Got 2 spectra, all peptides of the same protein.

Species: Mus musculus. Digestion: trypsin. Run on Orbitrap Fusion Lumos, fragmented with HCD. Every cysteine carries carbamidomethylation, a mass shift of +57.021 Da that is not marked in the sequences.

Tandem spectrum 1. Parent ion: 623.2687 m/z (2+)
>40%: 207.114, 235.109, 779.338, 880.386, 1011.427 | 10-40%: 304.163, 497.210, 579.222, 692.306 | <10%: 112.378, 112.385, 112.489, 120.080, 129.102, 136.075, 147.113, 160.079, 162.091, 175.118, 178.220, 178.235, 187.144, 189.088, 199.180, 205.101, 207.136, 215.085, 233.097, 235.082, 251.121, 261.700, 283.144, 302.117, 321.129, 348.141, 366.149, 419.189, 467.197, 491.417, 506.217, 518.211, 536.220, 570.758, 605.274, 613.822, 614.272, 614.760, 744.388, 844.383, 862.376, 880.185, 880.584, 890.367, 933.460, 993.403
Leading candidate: SFMTSICDER
Assignment confidence: confident
Peak labels: 880.386 is y7, 207.114 is a2, 1011.427 is y8, 779.338 is y6, 235.109 is b2, 579.222 is y4, 692.306 is y5, 304.163 is y2, 497.210 is y8-H2O²⁺, 366.149 is b3, 233.097 is internal MT, 205.101 is internal MT-CO, 120.080 is imm F, 175.118 is y1, 467.197 is b4, 536.220 is b5-H2O, 862.376 is y7-H2O, 506.217 is y8²⁺, 419.189 is y3, 215.085 is internal MT-H2O, 348.141 is b3-H2O, 614.760 is precursor-NH3²⁺, 189.088 is internal TS

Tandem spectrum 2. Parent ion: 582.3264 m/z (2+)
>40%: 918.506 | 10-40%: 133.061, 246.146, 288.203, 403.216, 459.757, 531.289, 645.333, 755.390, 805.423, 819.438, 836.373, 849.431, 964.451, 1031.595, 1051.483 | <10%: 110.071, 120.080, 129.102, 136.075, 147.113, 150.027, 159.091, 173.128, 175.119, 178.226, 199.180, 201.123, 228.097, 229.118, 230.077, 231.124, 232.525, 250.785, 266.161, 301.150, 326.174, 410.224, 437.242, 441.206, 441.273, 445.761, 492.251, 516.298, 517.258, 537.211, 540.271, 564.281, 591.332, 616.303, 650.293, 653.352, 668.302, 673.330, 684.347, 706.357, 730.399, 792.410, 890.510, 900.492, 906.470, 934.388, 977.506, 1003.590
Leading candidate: KHPEVDVLIN
Assignment confidence: confident
Peak labels: 918.506 is b8, 805.423 is b7, 133.061 is y1, 1031.595 is b9, 459.757 is b8²⁺, 246.146 is y2, 403.216 is b7²⁺, 900.492 is b8-H2O, 653.352 is internal PEVDVL, 706.357 is b6, 266.161 is b2, 540.271 is internal PEVDV, 890.510 is a8, 229.118 is y2-NH3, 492.251 is b4, 516.298 is b9²⁺, 591.332 is b5, 326.174 is internal PEV, 1003.590 is a9, 110.071 is imm H, 441.273 is y4-NH3

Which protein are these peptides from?
ATP-citrate synthase (Acly, Q91V92).

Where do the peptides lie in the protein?
KHPEVDVLIN (552-561), SFMTSICDER (829-838).

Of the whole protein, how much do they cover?
Coverage 2% (20/1091 residues).